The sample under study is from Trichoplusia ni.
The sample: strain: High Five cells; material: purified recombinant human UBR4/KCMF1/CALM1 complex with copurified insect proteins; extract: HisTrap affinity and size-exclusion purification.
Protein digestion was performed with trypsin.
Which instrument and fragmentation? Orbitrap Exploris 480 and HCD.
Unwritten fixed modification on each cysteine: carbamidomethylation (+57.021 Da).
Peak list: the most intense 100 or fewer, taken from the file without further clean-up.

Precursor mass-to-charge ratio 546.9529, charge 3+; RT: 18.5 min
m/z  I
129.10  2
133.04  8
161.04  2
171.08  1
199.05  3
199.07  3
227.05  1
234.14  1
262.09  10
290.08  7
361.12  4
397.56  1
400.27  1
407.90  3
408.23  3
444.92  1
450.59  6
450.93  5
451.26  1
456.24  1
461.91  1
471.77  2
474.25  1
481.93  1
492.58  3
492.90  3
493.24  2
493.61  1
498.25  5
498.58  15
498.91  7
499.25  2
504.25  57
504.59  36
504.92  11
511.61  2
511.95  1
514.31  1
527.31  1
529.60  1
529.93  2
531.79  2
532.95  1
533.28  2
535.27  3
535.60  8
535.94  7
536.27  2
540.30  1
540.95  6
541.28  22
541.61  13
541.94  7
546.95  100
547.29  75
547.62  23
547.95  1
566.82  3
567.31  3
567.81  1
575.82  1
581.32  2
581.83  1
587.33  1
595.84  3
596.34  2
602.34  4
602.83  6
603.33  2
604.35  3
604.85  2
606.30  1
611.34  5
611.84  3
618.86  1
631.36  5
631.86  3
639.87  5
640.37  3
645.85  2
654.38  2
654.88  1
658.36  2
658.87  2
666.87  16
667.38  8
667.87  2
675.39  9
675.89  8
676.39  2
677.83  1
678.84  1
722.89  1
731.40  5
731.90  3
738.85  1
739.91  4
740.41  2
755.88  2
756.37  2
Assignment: CEAAHLMRRNPRK
Confidence: 0.99
Modifications: only the fixed ones | Precursor error: +0.8 ppm | Share of listed intensity explained: 60% | Cleavages seen: 6 of 12 | Protein: Large ribosomal subunit protein eL24 (LOC113500785, A0A7E5WBC6) | Residues: 36-48 | Measured neutral mass: 1637.837 Da | Order taken from the database: H5-R9, P11-K13
Ions assigned: y3 at 400.27, y4 at 514.31, y9^2 at 604.35, y10^2 at 639.87, y11^2 at 675.39, y11^3 at 450.59, y12^2 at 739.91, y12^3 at 493.61, b2 at 290.08, b3 at 361.12, y1-H2O at 129.10, y8-NH3^2 at 527.31, y9-NH3^2 at 595.84, y10-NH3^2 at 631.36, y11-NH3^2 at 666.87, y12-NH3^2 at 731.40, a1 at 133.04, a2 at 262.09, precursor-H2O^3 at 540.95, precursor-NH3^3 at 541.28, precursor^3 at 546.95, y11^3 13C at 450.93, y11^3 13C2 at 451.26, precursor-NH3^3 13C at 541.61, precursor-NH3^3 13C2 at 541.94, precursor^3 13C at 547.29, precursor^3 13C2 at 547.62, precursor^3 13C3 at 547.95, y9-NH3^2 13C at 596.34, y9^2 13C at 604.85, y10-NH3^2 13C at 631.86, y10^2 13C at 640.37, y11-NH3^2 13C at 667.38, y11-NH3^2 13C2 at 667.87, y11^2 13C at 675.89, y11^2 13C2 at 676.39, y12-NH3^2 13C at 731.90, y12^2 13C at 740.41